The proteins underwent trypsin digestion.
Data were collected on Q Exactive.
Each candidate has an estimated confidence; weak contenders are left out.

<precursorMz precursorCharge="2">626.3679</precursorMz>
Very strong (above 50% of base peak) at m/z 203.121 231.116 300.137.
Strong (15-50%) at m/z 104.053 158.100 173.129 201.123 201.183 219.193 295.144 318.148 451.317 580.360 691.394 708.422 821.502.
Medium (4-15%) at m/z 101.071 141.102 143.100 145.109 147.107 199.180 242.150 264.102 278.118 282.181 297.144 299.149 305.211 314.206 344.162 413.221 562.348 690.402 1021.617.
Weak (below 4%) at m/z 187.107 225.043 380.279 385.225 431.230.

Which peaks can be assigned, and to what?
451.317 (y1 +K(+304.21)) | 580.360 (y2 +E) | 708.422 (y3 +Q) | 821.502 (y4 +L) | 1021.617 (y6 +SL) | 231.116 (b2 +MV) | 318.148 (b3 +S) | 431.230 (b4 +L) | 562.348 (y2-H2O) | 690.402 (y3-H2O) | 691.394 (y3-NH3) | 300.137 (b3-H2O) | 413.221 (b4-H2O) | 203.121 (a2) | 173.129 (int SL-CO) | 187.107 (int VS) | 201.123 (int SL) | 242.150 (int LQ) | 314.206 (int SLL) | 101.071 (Imm-Q) | 104.053 (Imm-M) | 305.211 (cleaved tag)

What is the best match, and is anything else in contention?
MVSLLQEK(+304.21)
Est. probability: 99%
Next best: n/a